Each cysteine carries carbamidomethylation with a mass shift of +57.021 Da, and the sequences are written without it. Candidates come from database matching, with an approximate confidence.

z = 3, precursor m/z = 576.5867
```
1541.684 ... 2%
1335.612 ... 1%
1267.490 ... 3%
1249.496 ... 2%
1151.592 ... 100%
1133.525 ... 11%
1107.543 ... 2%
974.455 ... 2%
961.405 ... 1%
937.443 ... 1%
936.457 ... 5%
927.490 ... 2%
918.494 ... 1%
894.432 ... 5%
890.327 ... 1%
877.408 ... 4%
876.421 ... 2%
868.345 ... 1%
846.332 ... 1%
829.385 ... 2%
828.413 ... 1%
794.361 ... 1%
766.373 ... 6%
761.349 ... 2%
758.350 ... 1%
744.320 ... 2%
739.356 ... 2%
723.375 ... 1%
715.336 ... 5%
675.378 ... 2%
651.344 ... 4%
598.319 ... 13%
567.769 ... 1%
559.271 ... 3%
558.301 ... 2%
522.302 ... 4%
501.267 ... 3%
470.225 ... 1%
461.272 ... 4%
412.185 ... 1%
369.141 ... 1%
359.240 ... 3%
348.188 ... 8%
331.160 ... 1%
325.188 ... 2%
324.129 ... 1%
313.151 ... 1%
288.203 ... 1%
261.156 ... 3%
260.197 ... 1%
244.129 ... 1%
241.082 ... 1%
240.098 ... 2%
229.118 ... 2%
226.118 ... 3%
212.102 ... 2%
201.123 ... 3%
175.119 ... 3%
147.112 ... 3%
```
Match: GEHTEAEGGVYDISNK with a sodium ion in place of a proton (+21.982 Da) (unlocalised) [0.40]
Measured neutral mass: 1726.738 Da
Peak labels:
* 147.112 = y1
* 244.129 = y2-17
* 261.156 = y2
* 324.129 = b3
* 331.160 = y3-17
* 348.188 = y3
* 461.272 = y4
* 744.320 = y6-17
* 761.349 = y6
* 868.345 = b9
* 974.455 = y9
* 1267.490 = b12
* 1541.684 = y14

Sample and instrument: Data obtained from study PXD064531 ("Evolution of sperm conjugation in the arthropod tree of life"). The sample: organism: Cuerna striata; material: spermatostyles (pooled from several males); extract: SDS-PAGE gel slice, in-gel tryptic digest; fraction: gel slice 3. Digestion was done with trypsin. Recorded on Orbitrap Fusion Lumos.